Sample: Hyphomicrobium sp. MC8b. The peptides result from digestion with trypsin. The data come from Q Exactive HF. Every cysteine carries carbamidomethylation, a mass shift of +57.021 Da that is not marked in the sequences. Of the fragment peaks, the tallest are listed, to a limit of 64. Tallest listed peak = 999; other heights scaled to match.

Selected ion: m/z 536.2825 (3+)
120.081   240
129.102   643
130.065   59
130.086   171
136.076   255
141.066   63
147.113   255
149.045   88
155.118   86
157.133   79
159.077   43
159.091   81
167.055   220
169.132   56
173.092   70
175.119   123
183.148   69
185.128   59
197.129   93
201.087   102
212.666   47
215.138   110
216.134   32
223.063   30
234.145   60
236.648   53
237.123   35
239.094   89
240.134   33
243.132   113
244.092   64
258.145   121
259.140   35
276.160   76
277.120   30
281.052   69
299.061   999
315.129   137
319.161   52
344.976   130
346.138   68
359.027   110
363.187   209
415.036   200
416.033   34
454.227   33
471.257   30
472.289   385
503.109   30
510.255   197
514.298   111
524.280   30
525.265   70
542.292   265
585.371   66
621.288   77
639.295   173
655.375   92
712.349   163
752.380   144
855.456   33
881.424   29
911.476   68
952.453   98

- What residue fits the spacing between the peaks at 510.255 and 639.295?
  Measured gap 129.040 versus residue mass 129.043: a match to glutamate (E).

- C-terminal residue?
  K = lysine.

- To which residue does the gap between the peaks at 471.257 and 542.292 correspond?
  With a residue mass of 71.037, alanine (A) matches the gap of 71.035.

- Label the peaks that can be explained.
    129.102 y1-H2O
  542.292 b5
  147.113 y1
  120.081 immonium F
  363.187 y3
  510.255 y4
  639.295 y5
  130.086 y1-NH3
  752.380 y6
  315.129 internal-DQA
  258.145 y2-H2O
  514.298 a5
  952.453 y8
  655.375 b6
  621.288 y5-H2O
  173.092 y3-H2O++
  525.265 b5-NH3
  855.456 b8
  454.227 b4-NH3
  471.257 b4
  524.280 b5-H2O
  881.424 y7

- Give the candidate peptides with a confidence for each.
  KVDQALAELEFSEK
Conf.: 99%
Alternatives: n/a

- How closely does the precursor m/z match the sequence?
  By calculation the m/z is 536.2823, which means an error of +0.4 ppm.

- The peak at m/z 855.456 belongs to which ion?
  m/z 855.456: b8, the first 8 residues (KVDQALAE), charge 1+.

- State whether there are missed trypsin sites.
  1: after K1.

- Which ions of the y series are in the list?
  y1, y3, y4, y5, y6, y7 and y8.